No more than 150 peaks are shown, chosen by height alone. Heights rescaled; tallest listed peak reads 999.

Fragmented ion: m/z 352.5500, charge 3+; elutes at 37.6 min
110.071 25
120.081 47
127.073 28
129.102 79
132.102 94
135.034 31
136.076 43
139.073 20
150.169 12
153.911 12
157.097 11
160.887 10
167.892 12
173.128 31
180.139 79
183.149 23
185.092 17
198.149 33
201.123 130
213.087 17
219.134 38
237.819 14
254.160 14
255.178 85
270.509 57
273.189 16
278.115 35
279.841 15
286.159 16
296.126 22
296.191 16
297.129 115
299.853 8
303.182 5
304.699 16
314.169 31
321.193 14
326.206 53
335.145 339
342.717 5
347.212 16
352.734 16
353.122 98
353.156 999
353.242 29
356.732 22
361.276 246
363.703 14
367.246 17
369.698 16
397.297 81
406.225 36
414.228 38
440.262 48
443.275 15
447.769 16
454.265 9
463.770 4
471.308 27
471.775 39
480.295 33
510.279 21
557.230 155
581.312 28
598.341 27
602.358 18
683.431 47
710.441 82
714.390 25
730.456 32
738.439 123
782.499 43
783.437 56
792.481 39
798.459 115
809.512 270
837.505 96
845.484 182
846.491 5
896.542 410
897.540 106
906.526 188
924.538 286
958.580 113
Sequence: PLRQRSVSL
Reliability: very high, 99%
Elemental formula: C45H82N16O13; Calculated mass: 1054.6247 Da; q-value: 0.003; Protein: B-cell CLL/lymphoma 9-like protein (BCL9L, Q86UU0); Organism: Homo sapiens; Order taken from the database: L2-R3, Q4-R5
What each peak is:
132.10,y1
183.15,a2
201.12,y2-H2O
219.13,y2
326.21,b5^2
367.25,b3
710.44,a6
738.44,b6
809.51,a7
837.51,b7
896.54,a8
897.54,a8 iso1
906.53,b8-H2O
924.54,b8
958.58,y8

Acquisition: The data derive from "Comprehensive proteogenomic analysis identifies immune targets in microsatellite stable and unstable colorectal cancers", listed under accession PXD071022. Species sampled: Homo sapiens. Enzyme: none (no digestion step). For these measurements the instrument was Orbitrap Ascend.